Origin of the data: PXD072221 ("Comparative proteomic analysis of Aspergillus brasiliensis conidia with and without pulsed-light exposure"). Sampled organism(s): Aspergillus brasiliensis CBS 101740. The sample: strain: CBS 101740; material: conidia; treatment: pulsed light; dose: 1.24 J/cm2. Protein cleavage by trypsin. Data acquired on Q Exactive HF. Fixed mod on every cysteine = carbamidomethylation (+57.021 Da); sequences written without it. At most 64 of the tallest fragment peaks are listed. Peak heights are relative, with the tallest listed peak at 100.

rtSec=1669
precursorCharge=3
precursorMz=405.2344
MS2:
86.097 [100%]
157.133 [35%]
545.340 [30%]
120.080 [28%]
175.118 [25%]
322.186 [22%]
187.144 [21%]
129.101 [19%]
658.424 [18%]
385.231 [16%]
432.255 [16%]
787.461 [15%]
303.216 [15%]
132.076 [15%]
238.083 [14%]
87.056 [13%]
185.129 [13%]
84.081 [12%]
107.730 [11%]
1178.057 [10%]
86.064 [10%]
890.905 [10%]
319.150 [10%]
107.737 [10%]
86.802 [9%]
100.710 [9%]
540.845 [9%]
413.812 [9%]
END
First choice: NQAIEIIEKR (prob. 99%)
Theoretical neutral mass: 1212.6826 Da
Explained intensity: 59%
Bonds covered: 6 of 9
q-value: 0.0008
Protein: Phospho-2-dehydro-3-deoxyheptonate aldolase (ASPBRDRAFT_137439, A0A1L9U532)
Residues: 46-55
Species: Aspergillus brasiliensis
Measured neutral mass: 1212.681 Da
Residues the ladder does not order: N1-I4
Explained peaks: immonium K-NH3 at 84.081; immonium L/I at 86.097; a1 at 87.056; int(AI-CO) at 157.133; y1 at 175.118; int(AI) at 185.129; y2 at 303.216; y6-H2O^2 at 385.231; y3 at 432.255; y4 at 545.340; y5 at 658.424; y6 at 787.461